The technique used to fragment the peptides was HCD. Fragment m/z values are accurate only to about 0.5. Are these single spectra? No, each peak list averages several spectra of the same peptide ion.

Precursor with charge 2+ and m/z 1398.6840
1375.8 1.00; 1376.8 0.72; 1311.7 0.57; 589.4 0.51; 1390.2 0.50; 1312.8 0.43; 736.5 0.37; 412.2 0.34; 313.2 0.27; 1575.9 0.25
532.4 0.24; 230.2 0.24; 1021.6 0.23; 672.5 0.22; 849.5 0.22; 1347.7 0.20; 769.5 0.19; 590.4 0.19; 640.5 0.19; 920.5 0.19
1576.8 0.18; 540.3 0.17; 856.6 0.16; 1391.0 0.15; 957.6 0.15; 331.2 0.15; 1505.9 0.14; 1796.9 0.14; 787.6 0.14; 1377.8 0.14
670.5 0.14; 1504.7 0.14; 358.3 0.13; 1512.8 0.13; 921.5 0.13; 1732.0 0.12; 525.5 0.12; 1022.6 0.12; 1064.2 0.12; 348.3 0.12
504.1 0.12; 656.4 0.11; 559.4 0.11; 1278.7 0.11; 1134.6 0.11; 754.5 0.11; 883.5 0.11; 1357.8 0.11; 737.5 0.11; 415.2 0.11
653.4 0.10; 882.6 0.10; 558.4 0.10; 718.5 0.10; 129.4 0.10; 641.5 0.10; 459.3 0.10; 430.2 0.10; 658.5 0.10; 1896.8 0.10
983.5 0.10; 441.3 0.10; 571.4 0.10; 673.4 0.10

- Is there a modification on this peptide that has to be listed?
  Yes - oxidation on M21.

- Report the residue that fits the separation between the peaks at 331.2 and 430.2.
  For a gap of 99.0, the match is valine (V), with residue mass 99.1.

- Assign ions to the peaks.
  348.3 y4, 532.4 y6 +PS, 589.4 y7 +G, 736.5 y8 +M(ox), 849.5 y9 +L, 920.5 y10 +A, 1021.6 y11 +T, 1134.6 y12 +L, 1278.7 y14 +GS, 1375.8 y15 +P, 1504.7 y16 +E, 230.2 b2 +TQ, 331.2 b3 +T, 430.2 b4 +V, 658.5 b6 +LD, 787.6 b7 +E, 571.4 y7-H2O, 1357.8 y15-H2O, 313.2 b3-H2O, 412.2 b4-H2O, 525.5 b5-H2O, 640.5 b6-H2O, 769.5 b7-H2O, 882.6 b8-H2O, 883.5 b8-NH3, 1575.9 y17 or b15, 590.4 y7 M+1, 737.5 y8 M+1, 921.5 y10 M+1, 1022.6 y11 M+1, 1376.8 y15 M+1, 1505.9 y16 M+1

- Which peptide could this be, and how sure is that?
  TQTVLDELTGYAEPGSLTALM(ox)GPSGSGK
Estimated confidence: 0.99

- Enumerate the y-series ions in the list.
  y4, y6, y7, y8, y9, y10, y11, y12, y14, y15 and y16.

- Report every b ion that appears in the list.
  b2, b3, b4, b6 and b7.

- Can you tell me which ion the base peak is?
  For m/z 1375.8, the assignment is y15: the last 15 residues (PGSLTALMGPSGSGK), charge 1+.

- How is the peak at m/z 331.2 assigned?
  The identity of the m/z 331.2 peak is b3: the first 3 residues (TQT), charge 1+.